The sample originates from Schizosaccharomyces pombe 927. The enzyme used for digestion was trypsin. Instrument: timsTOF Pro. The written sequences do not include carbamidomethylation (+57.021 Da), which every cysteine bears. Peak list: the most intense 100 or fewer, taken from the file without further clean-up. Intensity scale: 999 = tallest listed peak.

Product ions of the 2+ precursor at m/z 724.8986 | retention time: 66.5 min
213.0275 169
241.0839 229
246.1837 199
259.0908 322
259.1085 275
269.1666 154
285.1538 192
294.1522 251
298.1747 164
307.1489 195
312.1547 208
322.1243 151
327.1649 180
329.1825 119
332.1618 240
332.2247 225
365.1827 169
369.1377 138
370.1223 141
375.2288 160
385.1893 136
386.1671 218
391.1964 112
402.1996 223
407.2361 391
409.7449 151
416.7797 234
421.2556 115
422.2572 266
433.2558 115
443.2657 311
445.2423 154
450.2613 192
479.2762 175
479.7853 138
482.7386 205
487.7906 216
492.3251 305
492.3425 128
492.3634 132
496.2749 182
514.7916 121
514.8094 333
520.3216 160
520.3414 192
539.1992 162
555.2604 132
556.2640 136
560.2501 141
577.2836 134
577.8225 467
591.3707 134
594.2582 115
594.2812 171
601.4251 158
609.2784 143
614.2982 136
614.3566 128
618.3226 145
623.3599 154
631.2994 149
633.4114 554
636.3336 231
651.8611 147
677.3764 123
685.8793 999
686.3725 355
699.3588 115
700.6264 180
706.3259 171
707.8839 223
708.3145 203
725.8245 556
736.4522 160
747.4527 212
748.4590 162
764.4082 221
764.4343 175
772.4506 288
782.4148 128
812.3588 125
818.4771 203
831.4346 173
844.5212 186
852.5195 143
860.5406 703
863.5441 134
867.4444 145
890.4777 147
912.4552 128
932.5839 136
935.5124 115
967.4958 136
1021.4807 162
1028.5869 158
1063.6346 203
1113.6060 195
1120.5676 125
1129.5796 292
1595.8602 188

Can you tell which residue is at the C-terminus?
Glutamate [E].

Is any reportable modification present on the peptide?
Negative.

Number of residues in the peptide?
The peptide has 13 residues.

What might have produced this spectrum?
VGHILLNLNAQQE (firm, 99%)

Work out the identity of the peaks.
294.1522 is b3; 407.2361 is b4; 520.3216 is b5; 633.4114 is b6; 747.4527 is b7; 860.5406 is b8; 487.7906 is b9^2+; 259.0908 is y2-NH3; 386.1671 is y3-H2O; 912.4552 is y8-NH3; 422.2572 is b8-NH3^2+; 479.2762 is b9-NH3^2+; 1028.5869 is b10-NH3; 514.7916 is b10-NH3^2+; 492.3251 is a5; 748.4590 is b7 isotope